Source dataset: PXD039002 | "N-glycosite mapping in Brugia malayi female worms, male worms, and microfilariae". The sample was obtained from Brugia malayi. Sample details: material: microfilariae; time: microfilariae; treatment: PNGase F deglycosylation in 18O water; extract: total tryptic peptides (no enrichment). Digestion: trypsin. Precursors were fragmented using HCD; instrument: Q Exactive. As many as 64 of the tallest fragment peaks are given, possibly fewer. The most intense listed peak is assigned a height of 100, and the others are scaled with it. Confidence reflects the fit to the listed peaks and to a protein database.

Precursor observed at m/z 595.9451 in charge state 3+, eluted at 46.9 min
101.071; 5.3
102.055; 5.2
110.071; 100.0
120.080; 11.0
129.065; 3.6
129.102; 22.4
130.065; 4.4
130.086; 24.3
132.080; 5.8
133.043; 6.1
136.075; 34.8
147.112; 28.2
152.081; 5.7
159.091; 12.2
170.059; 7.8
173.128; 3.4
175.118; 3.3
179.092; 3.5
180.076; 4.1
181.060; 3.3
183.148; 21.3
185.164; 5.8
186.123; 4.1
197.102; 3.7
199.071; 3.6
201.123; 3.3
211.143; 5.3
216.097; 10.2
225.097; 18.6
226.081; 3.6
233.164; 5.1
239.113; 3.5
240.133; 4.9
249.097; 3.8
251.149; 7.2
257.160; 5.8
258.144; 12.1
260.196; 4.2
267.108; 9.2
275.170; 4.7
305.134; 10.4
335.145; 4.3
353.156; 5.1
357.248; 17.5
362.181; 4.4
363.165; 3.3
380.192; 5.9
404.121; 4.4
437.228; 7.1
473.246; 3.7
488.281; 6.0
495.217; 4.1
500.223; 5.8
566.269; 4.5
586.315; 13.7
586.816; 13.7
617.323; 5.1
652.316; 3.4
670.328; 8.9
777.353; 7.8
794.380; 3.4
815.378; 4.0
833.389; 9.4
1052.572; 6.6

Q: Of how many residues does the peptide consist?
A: 14 residues.

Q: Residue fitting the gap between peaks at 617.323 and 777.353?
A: The peaks are 160.030 apart, matching cysteine (C) with carbamidomethylation with residue mass 160.031.

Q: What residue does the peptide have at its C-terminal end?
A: Residue: lysine (K).

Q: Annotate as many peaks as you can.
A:
101.071,Q immonium
102.055,E immonium
110.071,H immonium
129.102,y1-H2O
130.086,y1-NH3
133.043,C(cam) immonium
147.112,y1
159.091,W immonium
257.160,y2-H2O
258.144,y2-NH3
275.170,y2
362.181,internal LHE-H2O
380.192,internal LHE
404.121,internal NC[Carbamidomethyl]E
437.228,b3
488.281,y4
495.217,internal HEID
566.269,b4
617.323,y5
777.353,y6
794.380,b6

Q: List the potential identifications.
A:
1) WLHEIDTNC[Carbamidomethyl]ENVQK [secure, 99%]
Likely co-fragmented peptide: HSQFIGYPIK/2 at m/z 595.32, with b2 225.097, y2 260.196, b3 353.156, y3 357.248, b4 500.223, b6 670.328, b7 833.389, y9 1052.572